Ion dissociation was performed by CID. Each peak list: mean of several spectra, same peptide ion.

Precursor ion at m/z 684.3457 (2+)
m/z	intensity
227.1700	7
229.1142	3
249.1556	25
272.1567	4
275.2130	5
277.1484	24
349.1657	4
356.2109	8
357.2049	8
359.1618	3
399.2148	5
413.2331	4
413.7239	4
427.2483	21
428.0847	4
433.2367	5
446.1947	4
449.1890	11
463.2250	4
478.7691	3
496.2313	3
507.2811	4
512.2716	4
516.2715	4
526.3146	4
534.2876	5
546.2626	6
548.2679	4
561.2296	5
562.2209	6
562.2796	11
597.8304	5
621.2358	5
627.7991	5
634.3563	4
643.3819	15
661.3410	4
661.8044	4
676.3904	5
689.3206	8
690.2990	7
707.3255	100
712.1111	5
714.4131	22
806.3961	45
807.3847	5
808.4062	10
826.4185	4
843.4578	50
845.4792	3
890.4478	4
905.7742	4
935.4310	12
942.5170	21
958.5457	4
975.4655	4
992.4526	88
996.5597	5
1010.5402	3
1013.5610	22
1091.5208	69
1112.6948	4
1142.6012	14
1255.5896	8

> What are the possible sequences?
IYVGEVPNFSDK (confidence 0.99)

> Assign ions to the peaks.
EV internal (229.11) | a2 (249.16) | b2 (277.15) | y3 (349.17) | PNF internal (359.16) | b4 (433.24) | PNFS internal (446.19) | YVGE internal (449.19) | y4 (496.23) | a5 (534.29) | y10²⁺ (546.26) | b5 (562.28) | y11²⁺ (627.80) | b6 (661.34) | y6-H2O (689.32) | y6-NH3 (690.30) | y6 (707.33) | y7 (806.40) | y8 (935.43) | y9 (992.45) | y10 (1091.52)

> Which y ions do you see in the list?
y3, y4, y6, y7, y8, y9, y10 and y11.

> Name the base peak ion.
At m/z 707.3255 the ion is y6, which denotes the last 6 residues (PNFSDK), charge 1+.

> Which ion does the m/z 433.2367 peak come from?
At m/z 433.2367 the ion is b4, which denotes the first 4 residues (IYVG), charge 1+.